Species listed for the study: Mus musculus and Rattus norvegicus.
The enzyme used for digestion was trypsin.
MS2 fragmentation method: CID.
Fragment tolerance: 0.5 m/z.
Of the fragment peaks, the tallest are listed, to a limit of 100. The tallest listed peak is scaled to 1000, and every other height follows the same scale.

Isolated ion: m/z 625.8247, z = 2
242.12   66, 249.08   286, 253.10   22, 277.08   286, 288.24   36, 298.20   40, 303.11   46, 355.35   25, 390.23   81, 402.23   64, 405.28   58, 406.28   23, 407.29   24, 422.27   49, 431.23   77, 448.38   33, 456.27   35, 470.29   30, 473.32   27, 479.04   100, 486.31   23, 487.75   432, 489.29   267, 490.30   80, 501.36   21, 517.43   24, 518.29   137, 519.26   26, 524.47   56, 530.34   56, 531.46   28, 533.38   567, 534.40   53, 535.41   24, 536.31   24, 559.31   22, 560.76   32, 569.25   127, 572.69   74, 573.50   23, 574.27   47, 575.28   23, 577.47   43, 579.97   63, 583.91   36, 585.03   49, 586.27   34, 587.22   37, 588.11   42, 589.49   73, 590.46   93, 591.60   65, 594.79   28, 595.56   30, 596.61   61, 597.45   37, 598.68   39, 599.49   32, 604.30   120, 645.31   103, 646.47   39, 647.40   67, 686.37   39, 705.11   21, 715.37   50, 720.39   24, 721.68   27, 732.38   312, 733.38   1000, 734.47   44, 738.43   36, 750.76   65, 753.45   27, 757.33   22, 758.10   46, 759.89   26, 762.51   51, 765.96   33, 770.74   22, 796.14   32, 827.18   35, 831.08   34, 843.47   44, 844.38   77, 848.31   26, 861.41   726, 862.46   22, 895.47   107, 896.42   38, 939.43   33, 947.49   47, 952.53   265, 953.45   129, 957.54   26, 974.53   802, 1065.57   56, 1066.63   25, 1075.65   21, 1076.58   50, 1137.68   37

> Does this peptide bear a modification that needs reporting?
No, nothing to report.

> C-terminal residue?
Arginine, i.e. R.

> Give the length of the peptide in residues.
Length: 10 residues.

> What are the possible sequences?
LYLQEDSNLR (prob. 99%)

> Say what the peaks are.
249.08 is a2, 277.08 is b2, 288.24 is y2, 390.23 is b3, 402.23 is y3, 479.04 is y8-H2O²⁺, 487.75 is y8²⁺, 489.29 is y4, 501.36 is b4-NH3, 518.29 is b4, 519.26 is b4+i, 569.25 is y9²⁺, 604.30 is y5, 647.40 is b5, 715.37 is y6-H2O, 733.38 is y6, 734.47 is y6+i, 843.47 is y7-H2O, 844.38 is y7-NH3, 861.41 is y7, 862.46 is y7+i, 974.53 is y8, 1076.58 is b9